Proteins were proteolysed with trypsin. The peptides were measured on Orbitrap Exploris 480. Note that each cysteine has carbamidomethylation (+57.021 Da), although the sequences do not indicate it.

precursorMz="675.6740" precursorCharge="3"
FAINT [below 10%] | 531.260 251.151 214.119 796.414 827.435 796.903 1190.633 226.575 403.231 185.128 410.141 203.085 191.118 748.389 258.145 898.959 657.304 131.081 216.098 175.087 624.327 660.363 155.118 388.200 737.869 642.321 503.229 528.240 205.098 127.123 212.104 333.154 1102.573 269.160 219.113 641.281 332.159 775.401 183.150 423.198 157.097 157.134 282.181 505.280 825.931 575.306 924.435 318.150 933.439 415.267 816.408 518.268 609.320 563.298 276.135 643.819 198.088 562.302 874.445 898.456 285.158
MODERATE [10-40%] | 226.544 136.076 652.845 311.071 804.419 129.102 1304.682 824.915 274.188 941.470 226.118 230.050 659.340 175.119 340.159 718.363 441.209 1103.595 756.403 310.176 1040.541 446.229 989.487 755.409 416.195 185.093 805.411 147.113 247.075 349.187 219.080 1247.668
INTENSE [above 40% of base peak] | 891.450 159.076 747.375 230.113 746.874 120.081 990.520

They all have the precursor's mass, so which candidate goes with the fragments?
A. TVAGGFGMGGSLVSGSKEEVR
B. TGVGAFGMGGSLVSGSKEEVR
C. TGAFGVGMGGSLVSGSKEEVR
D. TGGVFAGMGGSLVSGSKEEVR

C, that is, TGAFGVGMGGSLVSGSKEEVR. b and y ions matched to peaks: 17 for A, 19 for B, 22 for C and 19 for D.

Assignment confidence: confident
What each peak is: imm. F 120.081 | internal GV-CO 129.102 | a2 131.081 | internal GV 157.097 | b2 159.076 | y1 175.119 | internal AF-CO 191.118 | internal FG 205.098 | b3-H2O 212.104 | internal GVG 214.119 | internal AF 219.113 | b3 230.113 | internal KE 258.145 | y2 274.188 | internal GAF 276.135 | internal GAFG 333.154 | y3 403.231 | b5-H2O 416.195 | y8^2+ 446.229 | y12^2+ 624.327 | y13^2+ 652.845 | y5 660.363 | y14^2+ 718.363 | y15-H2O^2+ 737.869 | y15^2+ 746.874 | b17^2+ 747.375 | y16^2+ 796.414 | y7 804.419 | y17-NH3^2+ 816.408 | y17^2+ 824.915 | y8 891.450 | y18^2+ 898.456 | y18^2+ isotope 898.959 | y9 990.520 | y10 1103.595 | y11 1190.633 | y12 1247.668 | y13 1304.682